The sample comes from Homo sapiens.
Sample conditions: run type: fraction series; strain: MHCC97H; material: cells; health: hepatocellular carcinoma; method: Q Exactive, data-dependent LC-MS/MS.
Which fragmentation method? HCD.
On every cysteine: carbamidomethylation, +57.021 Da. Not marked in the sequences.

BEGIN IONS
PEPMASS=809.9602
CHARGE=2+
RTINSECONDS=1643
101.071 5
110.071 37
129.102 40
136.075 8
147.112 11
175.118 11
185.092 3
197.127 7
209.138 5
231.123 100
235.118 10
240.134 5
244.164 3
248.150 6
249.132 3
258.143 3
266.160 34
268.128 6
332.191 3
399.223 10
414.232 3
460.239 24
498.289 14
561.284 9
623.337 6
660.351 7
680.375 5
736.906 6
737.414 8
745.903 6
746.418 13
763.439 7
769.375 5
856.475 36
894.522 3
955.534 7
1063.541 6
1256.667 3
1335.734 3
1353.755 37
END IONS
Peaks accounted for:
147.112,y1
460.239,y4
561.284,y5
660.351,y6
856.475,y8
955.534,y9
1353.755,y13
745.903,y14++
266.160,b2
763.439,b7
736.906,b14++
129.102,y1-H2O
258.143,y2-H2O
1335.734,y13-H2O
248.150,b2-H2O
249.132,b2-NH3
746.418,b7-NH3
185.092,internal PS
197.127,internal VP
235.118,internal HP
399.223,internal PSTL
498.289,internal PSTLV
110.071,immonium H
737.414,b14++ isotope
Proposed peptides:
* KHPSTLVPVVTPSEK (0.99)
Modifications: none
Chemical formula: C73H123N19O22
Calculated mass: 1617.9090 Da
Backbone bonds with an ion: 8 of 14
From protein: V-set and immunoglobulin domain-containing protein 10-like (VSIG10L, Q86VR7)
Residues: 814-828
Species: Homo sapiens
Measured neutral mass: 1617.906 Da
Residues whose order the peaks leave open: P3-L6, P8-V9, P12-E14